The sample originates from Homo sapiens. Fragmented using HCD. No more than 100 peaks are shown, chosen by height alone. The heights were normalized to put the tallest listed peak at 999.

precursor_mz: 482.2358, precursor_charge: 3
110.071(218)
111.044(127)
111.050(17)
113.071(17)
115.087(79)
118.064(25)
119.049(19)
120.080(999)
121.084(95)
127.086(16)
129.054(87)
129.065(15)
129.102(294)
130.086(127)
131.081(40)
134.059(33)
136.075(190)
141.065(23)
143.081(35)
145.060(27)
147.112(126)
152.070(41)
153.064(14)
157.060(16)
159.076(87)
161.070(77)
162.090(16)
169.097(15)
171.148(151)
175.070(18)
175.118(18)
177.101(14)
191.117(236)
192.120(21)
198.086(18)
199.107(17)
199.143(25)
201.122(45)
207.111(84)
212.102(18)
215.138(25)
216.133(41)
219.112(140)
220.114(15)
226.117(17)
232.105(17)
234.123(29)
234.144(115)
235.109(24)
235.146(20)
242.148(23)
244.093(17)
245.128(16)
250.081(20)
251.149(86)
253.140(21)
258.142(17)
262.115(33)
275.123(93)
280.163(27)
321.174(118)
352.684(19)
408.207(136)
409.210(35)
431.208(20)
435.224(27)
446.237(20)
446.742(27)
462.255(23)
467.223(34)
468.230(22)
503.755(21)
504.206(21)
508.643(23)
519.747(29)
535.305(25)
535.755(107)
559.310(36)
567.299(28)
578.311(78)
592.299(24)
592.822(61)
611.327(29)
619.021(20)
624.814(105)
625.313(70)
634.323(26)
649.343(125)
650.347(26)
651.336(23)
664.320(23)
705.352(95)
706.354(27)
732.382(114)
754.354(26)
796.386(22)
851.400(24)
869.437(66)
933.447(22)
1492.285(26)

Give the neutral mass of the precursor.
By the relation M = (m/z − 1.00728) × 3, M is 1443.686 Da.

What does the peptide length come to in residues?
14 residues long.

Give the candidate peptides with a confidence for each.
GGFLHHM(+15.99)AGLSSSK
Match probability: 0.99
Other contenders: n/a

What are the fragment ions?
120.080 [imm F] | 129.102 [y(1)-H2O] | 110.071 [imm H] | 408.207 [y(4)] | 130.086 [y(1)-NH3] | 147.112 [y(1)] | 649.343 [y(7)] | 321.174 [y(3)] | 234.144 [y(2)] | 732.382 [y(8)-CH4SO] | 535.755 [y(10)++] | 121.084 [imm F 13C] | 578.311 [y(6)] | 869.437 [y(9)-CH4SO] | 216.133 [y(2)-H2O] | 409.210 [y(4) 13C] | 467.223 [y(9)++] | 262.115 [b(3)] | 234.123 [a(3)] | 435.224 [y(9)-CH4SO++] | 650.347 [y(7) 13C] | 592.299 [y(11)++] | 242.148 [AGL internal] | 796.386 [y(8)] | 933.447 [y(9)] | 503.755 [y(10)-CH4SO++] | 235.146 [y(2) 13C] | 258.142 [GLS internal]

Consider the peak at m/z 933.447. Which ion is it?
The annotation at m/z 933.447 is y(9), which stands for the last 9 residues (HMAGLSSSK), charge 1+.

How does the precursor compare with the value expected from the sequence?
From the calculated m/z, 482.2382, an error of -5.1 ppm follows.

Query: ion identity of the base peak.
The ion observed at m/z 120.080 is imm F. It represents the immonium ion of phenylalanine.